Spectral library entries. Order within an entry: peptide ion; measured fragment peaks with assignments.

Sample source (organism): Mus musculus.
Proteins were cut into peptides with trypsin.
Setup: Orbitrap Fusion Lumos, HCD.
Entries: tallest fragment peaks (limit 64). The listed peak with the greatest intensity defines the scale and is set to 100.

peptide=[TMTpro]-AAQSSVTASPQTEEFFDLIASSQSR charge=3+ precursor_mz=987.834
101.071 = 9% <immonium Q>,
115.086 = 13%,
158.964 = 10%,
175.119 = 18% <y1>,
178.254 = 11%,
178.263 = 55%,
226.119 = 48% <internal-PQ>,
230.171 = 8%,
231.098 = 12% <internal-TE>,
262.152 = 10% <y2>,
270.145 = 12%,
288.177 = 8%,
288.680 = 9%,
309.156 = 13% <y6-H2O++>,
322.689 = 11%,
327.167 = 14% <internal-PQT>,
348.257 = 9% <a1>,
357.200 = 13%,
366.204 = 21%,
373.183 = 8% <y3-NH3>,
376.251 = 35% <b1>,
390.211 = 11% <y3>,
410.170 = 9% <internal-FFD>,
415.739 = 15%,
438.200 = 8%,
447.289 = 36% <b2>,
456.208 = 15% <internal-PQTE>,
466.262 = 31%,
475.269 = 13%,
477.241 = 25% <y4>,
502.284 = 9%,
564.274 = 56% <y5>,
575.348 = 46% <b3>,
585.251 = 23% <internal-PQTEE>,
635.312 = 100% <y6>,
644.370 = 14% <b4-H2O>,
662.382 = 40% <b4>,
731.401 = 42% <b5-H2O>,
732.325 = 7% <internal-PQTEEF>,
748.397 = 48% <y7>,
749.410 = 63% <b5>,
820.488 = 10% <a6>,
830.472 = 20% <b6-H2O>,
848.481 = 40% <b6>,
861.477 = 41% <y8>,
931.520 = 9% <b7-H2O>,
949.530 = 40% <b7>,
976.510 = 40% <y9>,
994.427 = 8%,
995.419 = 11%,
1002.553 = 20% <b8-H2O>,
1020.567 = 39% <b8>,
1079.605 = 11% <a9>,
1089.587 = 17% <b9-H2O>,
1107.601 = 73% <b9>,
1123.574 = 36% <y10>,
1270.647 = 23% <y11>,
1271.648 = 34% <y11 M+1>,
1399.691 = 16% <y12>,
1400.703 = 24% <y12 M+1>,
1529.721 = 11%,
1629.783 = 7% <y14>,
1630.785 = 17%,
1855.901 = 9%
Confidence in the match: very high, 99%

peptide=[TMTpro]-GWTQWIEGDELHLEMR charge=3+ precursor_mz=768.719
101.071 = 7% <immonium Q>,
106.025 = 3%,
109.495 = 3%,
110.071 = 10% <immonium H>,
113.558 = 4%,
114.009 = 3%,
114.703 = 3%,
120.081 = 3%,
122.317 = 3%,
122.477 = 3%,
137.047 = 3%,
155.805 = 4%,
158.964 = 8%,
159.092 = 100% <immonium W>,
166.509 = 5%,
175.119 = 11% <y1>,
178.262 = 72%,
210.026 = 5%,
230.114 = 4% <internal-TQ>,
230.170 = 7%,
234.200 = 5%,
272.176 = 5%,
301.395 = 5%,
305.214 = 11% <tag ion>,
306.159 = 24% <y2>,
352.485 = 5%,
362.234 = 6% <b1>,
388.288 = 12%,
420.705 = 5%,
435.201 = 8% <y3>,
437.779 = 4%,
451.322 = 20%,
482.255 = 7%,
502.298 = 7%,
520.311 = 10%,
522.357 = 15%,
548.322 = 20%,
599.786 = 5%,
631.354 = 10% <b3-H2O>,
649.362 = 23% <b3>,
666.389 = 9%,
668.322 = 5% <y5-NH3>,
685.344 = 16% <y5>,
727.466 = 7%,
749.426 = 10% <a4>,
759.410 = 13% <b4-H2O>,
777.421 = 89% <b4>,
798.429 = 12% <y6>,
821.348 = 5%,
847.496 = 5%,
927.472 = 16% <y7>,
935.500 = 11% <a5>,
946.463 = 7%,
963.499 = 16% <b5>,
1042.503 = 9% <y8>,
1054.415 = 5%,
1099.520 = 30% <y9>,
1210.557 = 12% <y10-H2O>,
1228.561 = 39% <y10>,
1341.638 = 20% <y11>,
1529.709 = 6%
Confidence in the match: very high, 99%

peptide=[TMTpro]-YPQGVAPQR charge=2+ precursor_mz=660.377
102.310 = 2%,
107.122 = 3%,
108.965 = 4%,
109.542 = 3%,
112.709 = 3%,
120.081 = 4%,
145.076 = 5%,
146.367 = 4%,
158.093 = 5% <y1-NH3>,
161.706 = 5%,
175.119 = 31% <y1>,
178.053 = 13%,
178.254 = 13%,
178.263 = 55%,
186.075 = 6%,
210.026 = 29%,
210.035 = 5%,
226.119 = 7%,
230.170 = 25%,
232.178 = 5%,
237.374 = 6%,
267.999 = 6%,
281.179 = 8%,
305.216 = 31% <tag ion>,
323.226 = 12%,
331.718 = 6%,
375.709 = 5%,
383.205 = 21% <y3-NH3>,
388.289 = 6%,
418.201 = 17%,
440.284 = 25% <a1>,
451.321 = 15%,
454.242 = 10% <y4-NH3>,
468.278 = 56% <b1>,
471.270 = 9% <y4>,
504.004 = 5%,
524.220 = 10%,
600.301 = 6%,
627.360 = 9% <y6>,
628.335 = 48%,
628.594 = 7%,
707.872 = 9%,
750.413 = 8% <b4>,
780.409 = 7%,
785.751 = 9%,
795.287 = 9%,
849.483 = 10% <b5>,
852.472 = 76% <y8>,
920.508 = 10%,
1015.528 = 10%,
1090.583 = 14%,
1095.533 = 10%,
1097.552 = 5%,
1098.544 = 7%,
1099.552 = 9%,
1100.564 = 12%,
1101.551 = 15%,
1102.574 = 7%,
1145.599 = 7%,
1159.610 = 25%,
1161.619 = 17%,
1162.620 = 87%,
1163.620 = 100%,
1165.624 = 25%
Confidence in the match: very high, 99%

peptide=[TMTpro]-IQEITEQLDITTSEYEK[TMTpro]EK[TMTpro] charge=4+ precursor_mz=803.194
101.071 = 6% <immonium Q>,
102.055 = 9% <immonium E>,
178.260 = 23%,
185.092 = 5% <internal-TT-H2O>,
197.128 = 12%,
203.102 = 10% <internal-TT>,
213.087 = 5% <internal-TE-H2O>,
230.170 = 14%,
231.098 = 22% <internal-TE>,
240.098 = 12% <internal-QE-H2O>,
258.108 = 11% <internal-QE>,
273.682 = 5%,
305.214 = 10% <tag ion>,
308.161 = 5%,
338.203 = 12%,
339.166 = 5%,
357.177 = 12% <internal-QLD>,
359.156 = 17% <internal-TEQ>,
380.748 = 5%,
388.287 = 9%,
390.304 = 5% <a1>,
394.745 = 10%,
418.298 = 33% <b1>,
436.264 = 30%,
445.269 = 30%,
451.319 = 23% <y1>,
500.785 = 15%,
506.837 = 15% <y3++>,
546.357 = 35% <b2>,
562.351 = 7% <y2-H2O>,
571.357 = 11% <y4++>,
580.362 = 15% <y2>,
587.266 = 5%,
630.365 = 8%,
647.406 = 6% <a3>,
652.889 = 21% <y5++>,
653.391 = 21% <y5++ M+1>,
675.400 = 100% <b3>,
704.427 = 6%,
717.412 = 13% <y6++>,
760.487 = 8% <a4>,
760.927 = 22% <y7++>,
761.427 = 26% <y7++ M+1>,
788.484 = 76% <b4>,
811.451 = 25% <y8++>,
861.974 = 33% <y9++>,
862.476 = 51% <y9++ M+1>,
871.522 = 14% <b5-H2O>,
889.532 = 36% <b5>,
918.517 = 11% <y10++>,
919.016 = 14% <y10++ M+1>,
967.527 = 6%,
976.030 = 20% <y11++>,
976.532 = 34% <y11++ M+1>,
1000.570 = 9% <b6-H2O>,
1018.574 = 24% <b6>,
1032.574 = 5% <y12++>,
1033.074 = 8% <y12++ M+1>,
1146.633 = 15% <b7>,
1374.755 = 7% <b9>,
1375.749 = 8% <b9 M+1>,
1566.812 = 6%,
1567.821 = 7%,
1795.928 = 6%
Confidence in the match: very high, 99%